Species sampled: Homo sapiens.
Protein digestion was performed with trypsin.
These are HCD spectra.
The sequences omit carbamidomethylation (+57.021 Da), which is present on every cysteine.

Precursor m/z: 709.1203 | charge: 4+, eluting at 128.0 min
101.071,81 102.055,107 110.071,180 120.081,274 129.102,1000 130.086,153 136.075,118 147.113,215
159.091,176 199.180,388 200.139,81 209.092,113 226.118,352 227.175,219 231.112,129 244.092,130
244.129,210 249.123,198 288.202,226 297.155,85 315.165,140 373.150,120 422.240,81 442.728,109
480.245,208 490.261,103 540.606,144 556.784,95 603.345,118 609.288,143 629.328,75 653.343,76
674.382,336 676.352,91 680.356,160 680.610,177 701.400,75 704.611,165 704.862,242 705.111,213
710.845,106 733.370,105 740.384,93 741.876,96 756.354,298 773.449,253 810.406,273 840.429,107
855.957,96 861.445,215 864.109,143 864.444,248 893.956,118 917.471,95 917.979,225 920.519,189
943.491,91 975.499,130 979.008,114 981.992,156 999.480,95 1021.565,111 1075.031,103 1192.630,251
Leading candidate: DKAKELWETLHQLEIDKFEFGEK
Chance of being right: 0.90
Close rivals: none
PTMs: none
Formula: C130H197N31O40
Error: +6.6 ppm
Share of listed intensity explained: 65%
Backbone bonds with an ion: 16 of 22
Organism: Homo sapiens
Order taken from the database: K4-L6, T9-L10, L13-E14, F20-E22
Identified fragments: 101.071 (imm Q), 102.055 (imm E), 110.071 (imm H), 120.081 (imm F), 129.102 (y1-H2O), 130.086 (y1-NH3), 147.113 (y1), 159.091 (imm W), 200.139 (internal-KA), 226.118 (b2-H2O), 244.129 (b2), 297.155 (b3-H2O), 315.165 (b3), 442.728 (y7^2), 480.245 (y4), 540.606 (y13^3), 556.784 (y9^2), 609.288 (y5), 676.352 (b11^2), 680.356 (y22^4), 680.610 (y22^4 13C), 704.611 (precursor-H2O^4), 704.862 (precursor-NH3^4), 705.111 (precursor-NH3^4 13C), 733.370 (y12-NH3^2), 740.384 (b12^2), 741.876 (y12^2), 756.354 (y6), 810.406 (y13^2), 840.429 (y20^3), 861.445 (b14^2), 864.109 (y21^3), 864.444 (y21^3 13C), 917.471 (y15^2), 917.979 (b15^2), 975.499 (b16^2), 981.992 (y16^2), 999.480 (y8), 1075.031 (y17^2)